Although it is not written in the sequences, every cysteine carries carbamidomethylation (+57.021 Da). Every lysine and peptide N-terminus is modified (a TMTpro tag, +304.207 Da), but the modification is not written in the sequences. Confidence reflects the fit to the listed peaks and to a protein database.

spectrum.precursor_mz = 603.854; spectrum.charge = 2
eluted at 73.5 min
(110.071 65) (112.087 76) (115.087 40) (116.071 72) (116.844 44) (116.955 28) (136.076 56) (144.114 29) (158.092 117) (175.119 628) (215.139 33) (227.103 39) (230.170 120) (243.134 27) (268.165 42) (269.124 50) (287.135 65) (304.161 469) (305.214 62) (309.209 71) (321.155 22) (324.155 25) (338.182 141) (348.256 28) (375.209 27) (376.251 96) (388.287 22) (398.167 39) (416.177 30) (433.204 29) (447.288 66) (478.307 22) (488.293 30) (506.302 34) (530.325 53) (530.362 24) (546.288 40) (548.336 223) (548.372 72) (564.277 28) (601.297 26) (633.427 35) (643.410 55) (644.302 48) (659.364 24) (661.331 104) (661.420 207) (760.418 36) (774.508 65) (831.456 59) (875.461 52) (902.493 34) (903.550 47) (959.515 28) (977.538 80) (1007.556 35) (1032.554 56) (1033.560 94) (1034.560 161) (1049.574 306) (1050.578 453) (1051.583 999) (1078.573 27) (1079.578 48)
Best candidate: AATIIEER
Probability correct: 0.99
PTMs: only the fixed ones; Bond coverage: 7 of 7; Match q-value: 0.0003; Protein match: A-kinase anchor protein 12 (AKAP12, Q02952); Taxon: Homo sapiens; Order taken from the database: none
Peak identities:
mz,ion
112.09,R-17 immonium
158.09,y1-17
175.12,y1
287.14,y2-17
304.16,y2
305.21,cleaved tag
348.26,a1
376.25,b1
416.18,y3-17
433.20,y3
447.29,b2
530.33,b3-18
546.29,y4
548.34,b3
633.43,a4
643.41,b4-18
661.42,b4
760.42,y6
774.51,b5
831.46,y7
903.55,b6

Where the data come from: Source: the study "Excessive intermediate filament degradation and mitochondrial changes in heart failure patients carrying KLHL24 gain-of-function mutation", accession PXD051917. Sample origin: Homo sapiens. Enzyme: trypsin. Data were collected with HCD fragmentation on Orbitrap Exploris 480.